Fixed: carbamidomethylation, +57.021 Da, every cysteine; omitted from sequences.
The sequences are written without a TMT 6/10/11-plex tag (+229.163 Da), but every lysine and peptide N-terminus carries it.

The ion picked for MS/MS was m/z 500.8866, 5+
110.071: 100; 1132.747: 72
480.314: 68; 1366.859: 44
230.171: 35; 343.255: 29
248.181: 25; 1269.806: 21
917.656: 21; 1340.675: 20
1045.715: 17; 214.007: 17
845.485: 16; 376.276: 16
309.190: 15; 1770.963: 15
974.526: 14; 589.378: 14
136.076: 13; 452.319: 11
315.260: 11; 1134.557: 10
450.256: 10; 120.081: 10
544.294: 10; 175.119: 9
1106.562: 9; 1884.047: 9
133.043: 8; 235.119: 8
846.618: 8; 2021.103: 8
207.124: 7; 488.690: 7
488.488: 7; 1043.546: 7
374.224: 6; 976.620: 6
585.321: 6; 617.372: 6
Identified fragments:
ion	m/z
H immonium	110.07
C(cam) immonium	133.04
internal PH-CO	207.12
whole tag	230.17
internal PH	235.12
b3^2	309.19
a1	315.26
b1	343.26
y1	376.28
a2	452.32
b2	480.31
a3	589.38
b3	617.37
b5	845.49
y3	846.62
y4	917.66
b6	974.53
y5	1045.72
a7	1106.56
y6	1132.75
b7	1134.56
y7	1269.81
y8	1366.86
y11	1770.96
y12	1884.05
y13	2021.10
Best hit: IHHLDECPHSQALKK
Confidence: 99%
Modifications: only the fixed ones
Elemental formula: C102[13C]12H185N28[15N]3O29S
Theoretical neutral mass: 2499.3989 Da
Mass error: -0.9 ppm
Share of listed intensity explained: 79%
Bonds covered: 13 of 14
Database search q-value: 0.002
From protein: Anterior gradient protein 2 homolog (AGR2, O95994)
Termini: one end was not made by the enzyme

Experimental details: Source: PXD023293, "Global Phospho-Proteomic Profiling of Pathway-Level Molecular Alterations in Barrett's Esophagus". Taxon: Homo sapiens. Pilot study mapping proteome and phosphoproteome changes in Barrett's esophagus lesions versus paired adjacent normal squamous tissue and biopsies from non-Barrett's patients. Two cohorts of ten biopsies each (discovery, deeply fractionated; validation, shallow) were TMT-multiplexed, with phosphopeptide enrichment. Sample conditions: material: esophageal biopsy; multiplexed: Barrett's esophagus, paired adjacent normal and non-Barrett's control biopsies. The proteins were cleaved with trypsin. Instrument | Q Exactive HF-X. Note that fragments of known charge are reported as if singly charged.